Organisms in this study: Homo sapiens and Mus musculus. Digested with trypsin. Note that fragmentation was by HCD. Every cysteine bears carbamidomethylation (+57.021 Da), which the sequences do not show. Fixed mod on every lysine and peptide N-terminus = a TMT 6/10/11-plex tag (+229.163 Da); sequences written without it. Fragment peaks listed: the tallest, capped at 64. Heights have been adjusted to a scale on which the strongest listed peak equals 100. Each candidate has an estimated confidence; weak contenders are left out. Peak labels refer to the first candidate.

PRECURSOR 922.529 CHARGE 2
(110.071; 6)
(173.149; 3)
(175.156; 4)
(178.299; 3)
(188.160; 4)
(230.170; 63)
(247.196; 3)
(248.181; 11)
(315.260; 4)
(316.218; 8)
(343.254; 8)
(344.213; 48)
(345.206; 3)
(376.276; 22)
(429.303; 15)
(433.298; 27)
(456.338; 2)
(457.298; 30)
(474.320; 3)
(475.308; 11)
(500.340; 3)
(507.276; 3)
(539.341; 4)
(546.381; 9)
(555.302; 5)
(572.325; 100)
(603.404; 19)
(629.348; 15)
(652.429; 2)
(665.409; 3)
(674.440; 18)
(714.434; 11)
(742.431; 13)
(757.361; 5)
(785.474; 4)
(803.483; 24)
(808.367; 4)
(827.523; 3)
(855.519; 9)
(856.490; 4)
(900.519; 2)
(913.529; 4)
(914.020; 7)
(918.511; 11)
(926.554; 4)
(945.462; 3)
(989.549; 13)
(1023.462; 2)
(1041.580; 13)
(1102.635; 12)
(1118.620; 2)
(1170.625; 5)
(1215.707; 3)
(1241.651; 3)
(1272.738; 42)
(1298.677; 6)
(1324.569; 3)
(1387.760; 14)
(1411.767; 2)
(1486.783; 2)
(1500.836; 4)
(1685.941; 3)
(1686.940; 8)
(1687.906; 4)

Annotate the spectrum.
intact tag 230.170; a1+ 316.218; b1+ 344.213; y1+ 376.276; a2+ 429.303; y2+ 433.298; b2+ 457.298; y3+ 546.381; b3-NH3+ 555.302; b3+ 572.325; y4+ 603.404; b4+ 629.348; y5+ 674.440; a5+ 714.434; b5+ 742.431; y6-H2O+ 785.474; y6+ 803.483; a6+ 827.523; b6+ 855.519; p-H2O++ 913.529; p-NH3++ 914.020; y7+ 918.511; b7+ 926.554; y8+ 989.549; b8+ 1041.580; y9+ 1102.635; b9+ 1170.625; y10+ 1215.707; b10+ 1241.651; y11+ 1272.738; b11+ 1298.677; y12+ 1387.760; b12+ 1411.767; y13+ 1500.836

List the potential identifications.
NLN(deam)GILADEAGLGK (confidence 99%)

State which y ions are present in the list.
y1, y2, y3, y4, y5, y6, y7, y8, y9, y10, y11, y12 and y13.

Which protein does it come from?
E1A-binding protein p400 (EP400, Q96L91, Homo sapiens), residues 1109 to 1122 (shared; other genes: 1).

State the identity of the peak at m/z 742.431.
For m/z 742.431, the assignment is b5+: the first 5 residues (NLNGI), charge 1+.